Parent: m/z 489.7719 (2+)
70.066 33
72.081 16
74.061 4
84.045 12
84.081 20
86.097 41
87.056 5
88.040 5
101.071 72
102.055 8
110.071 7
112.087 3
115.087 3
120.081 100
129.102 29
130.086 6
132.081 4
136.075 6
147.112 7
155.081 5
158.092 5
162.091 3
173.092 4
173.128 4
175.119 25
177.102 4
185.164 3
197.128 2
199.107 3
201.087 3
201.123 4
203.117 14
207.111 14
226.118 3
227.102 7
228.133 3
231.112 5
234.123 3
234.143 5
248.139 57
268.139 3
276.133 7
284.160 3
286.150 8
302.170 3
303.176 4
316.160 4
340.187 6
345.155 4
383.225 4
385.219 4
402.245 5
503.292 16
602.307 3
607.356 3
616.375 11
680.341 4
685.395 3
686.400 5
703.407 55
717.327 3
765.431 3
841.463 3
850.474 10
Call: [Carbamidomethyl]-AFSLTVQR - fairly high
Mods: carbamidomethylation on the N-terminus; Molecular formula: C43H71N13O13; Theoretical neutral mass: 977.5294 Da; Error: -0.2 ppm; Bond coverage: 7 of 7; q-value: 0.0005; Taxon: Phaeodactylum tricornutum
Marked peaks:
ion	m/z
y1	175.119
y2	303.176
y3	402.245
y4	503.292
y5	616.375
y6	703.407
y7	850.474
b2	276.133
y1-17	158.092
y2-17	286.150
y3-17	385.219
y6-18	685.395
b3-18	345.155
a1	101.071
a2	248.139
internal SL-28	173.128
internal SL	201.123
internal VQ	228.133
internal SLT-18	284.160
internal SLT	302.170
immonium V	72.081
immonium T	74.061
immonium Q-17	84.045
immonium L/I	86.097
immonium R-17	112.087
immonium F	120.081

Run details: Species: Phaeodactylum tricornutum. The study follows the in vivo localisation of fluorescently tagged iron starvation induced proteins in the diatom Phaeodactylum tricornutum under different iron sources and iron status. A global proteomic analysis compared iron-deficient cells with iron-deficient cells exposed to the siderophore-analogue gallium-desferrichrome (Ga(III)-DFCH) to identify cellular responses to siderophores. Recorded for this sample: material: cells. For digestion, trypsin was used. Recorded on Q Exactive Plus.